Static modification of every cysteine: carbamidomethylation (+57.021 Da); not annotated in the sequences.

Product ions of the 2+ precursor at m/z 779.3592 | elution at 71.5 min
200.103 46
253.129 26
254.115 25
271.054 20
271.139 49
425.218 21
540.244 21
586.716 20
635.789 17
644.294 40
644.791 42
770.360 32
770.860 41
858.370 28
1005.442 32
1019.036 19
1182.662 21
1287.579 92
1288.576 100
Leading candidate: QAAPGQFNGFDYSR (confidence 90%)
Theoretical neutral mass: 1556.7008 Da
Error: +2.0 ppm
Share of listed intensity explained: 88%
Bond coverage: 6 of 13
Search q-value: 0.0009
Stretches of unproven order: Q1-A2, P4-G5, N8-F10, D11-R14
Fragment annotation: 200.103 is b2, 253.129 is b3-H2O, 254.115 is b3-NH3, 271.139 is b3, 425.218 is b5, 540.244 is y4, 635.789 is y11-NH3++, 644.294 is y11++, 644.791 is y11++ isotope, 770.360 is p-H2O++, 770.860 is p-H2O++ isotope, 858.370 is y7, 1005.442 is y8, 1287.579 is y11, 1288.576 is y11 isotope

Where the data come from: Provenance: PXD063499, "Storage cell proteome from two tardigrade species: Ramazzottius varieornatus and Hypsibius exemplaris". Organisms in this study: Ramazzottius varieornatus and Hypsibius exemplaris. The sample: material: storage cells; treatment: starved 48 h. Peptides were produced with trypsin as the protease. The fragmentation method was HCD, and the measurements were made on Orbitrap Exploris 480.